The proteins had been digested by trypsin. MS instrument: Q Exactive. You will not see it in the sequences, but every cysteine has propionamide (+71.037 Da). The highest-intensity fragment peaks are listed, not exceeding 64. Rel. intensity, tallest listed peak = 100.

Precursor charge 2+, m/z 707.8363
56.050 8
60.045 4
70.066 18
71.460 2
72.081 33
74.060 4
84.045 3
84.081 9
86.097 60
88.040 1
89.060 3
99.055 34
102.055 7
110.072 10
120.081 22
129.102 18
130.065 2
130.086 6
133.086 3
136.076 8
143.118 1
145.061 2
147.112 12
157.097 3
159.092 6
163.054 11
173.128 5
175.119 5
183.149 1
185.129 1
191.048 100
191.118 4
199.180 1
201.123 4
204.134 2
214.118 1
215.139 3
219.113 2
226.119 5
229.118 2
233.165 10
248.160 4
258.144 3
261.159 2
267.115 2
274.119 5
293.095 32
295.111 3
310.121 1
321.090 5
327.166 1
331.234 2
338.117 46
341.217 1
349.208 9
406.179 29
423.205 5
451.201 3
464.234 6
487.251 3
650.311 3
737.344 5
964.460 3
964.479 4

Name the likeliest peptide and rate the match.
(carb)-M(ox)FIGGLSWDTTK
Conf.: probable

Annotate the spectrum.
{"60.045": "S immonium", "74.060": "T immonium", "84.081": "K-NH3 immonium", "86.097": "L/I immonium", "88.040": "D immonium", "120.081": "F immonium", "129.102": "y1-H2O", "130.086": "y1-NH3", "147.112": "y1", "159.092": "W immonium", "163.054": "a1", "173.128": "internal LS-CO", "191.048": "b1", "201.123": "internal LS", "233.165": "internal FI-CO", "248.160": "y2", "258.144": "internal GLS", "261.159": "internal FI", "274.119": "b2-CH4SO", "310.121": "a2", "338.117": "b2", "341.217": "internal IGGL", "349.208": "y3", "423.205": "a3", "451.201": "b3", "464.234": "y4", "650.311": "y5", "737.344": "y6", "964.479": "y9"}

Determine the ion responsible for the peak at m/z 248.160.
The peak at m/z 248.160 belongs to y2, i.e. the last 2 residues (TK), charge 1+.

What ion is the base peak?
m/z 191.048 corresponds to b1, i.e. the first residue (M), charge 1+.

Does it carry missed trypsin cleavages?
None present.